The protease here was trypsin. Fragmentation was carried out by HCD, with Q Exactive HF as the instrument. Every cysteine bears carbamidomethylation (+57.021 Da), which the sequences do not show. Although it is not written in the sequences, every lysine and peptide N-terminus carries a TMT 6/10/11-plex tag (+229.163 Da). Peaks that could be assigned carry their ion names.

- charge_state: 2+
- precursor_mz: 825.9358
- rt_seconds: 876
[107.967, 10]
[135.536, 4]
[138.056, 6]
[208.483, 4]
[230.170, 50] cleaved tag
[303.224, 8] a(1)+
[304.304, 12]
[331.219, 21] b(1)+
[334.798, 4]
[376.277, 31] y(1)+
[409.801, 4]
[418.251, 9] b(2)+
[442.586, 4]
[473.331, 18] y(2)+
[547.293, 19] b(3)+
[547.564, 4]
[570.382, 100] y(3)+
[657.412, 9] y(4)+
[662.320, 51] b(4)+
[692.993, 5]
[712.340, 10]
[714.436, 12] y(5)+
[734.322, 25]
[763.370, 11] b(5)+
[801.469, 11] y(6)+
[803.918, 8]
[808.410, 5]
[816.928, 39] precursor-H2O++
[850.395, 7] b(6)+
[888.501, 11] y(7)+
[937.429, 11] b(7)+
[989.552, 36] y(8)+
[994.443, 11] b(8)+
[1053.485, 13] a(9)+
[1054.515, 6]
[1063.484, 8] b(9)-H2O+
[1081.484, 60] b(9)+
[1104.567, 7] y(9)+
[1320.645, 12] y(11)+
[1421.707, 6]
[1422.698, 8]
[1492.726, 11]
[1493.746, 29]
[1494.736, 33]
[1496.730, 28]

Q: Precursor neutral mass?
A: Taking the proton mass 1.00728 off the m/z and then multiplying by 2 gives 1649.857 Da.

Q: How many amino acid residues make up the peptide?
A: It contains 12 residues.

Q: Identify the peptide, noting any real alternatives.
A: TSEDTSSGSPPK
Est. probability: 0.99

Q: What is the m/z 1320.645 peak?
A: Ion: y(11)+. m/z: 1320.645. Corresponds to the last 11 residues (SEDTSSGSPPK), charge 1+.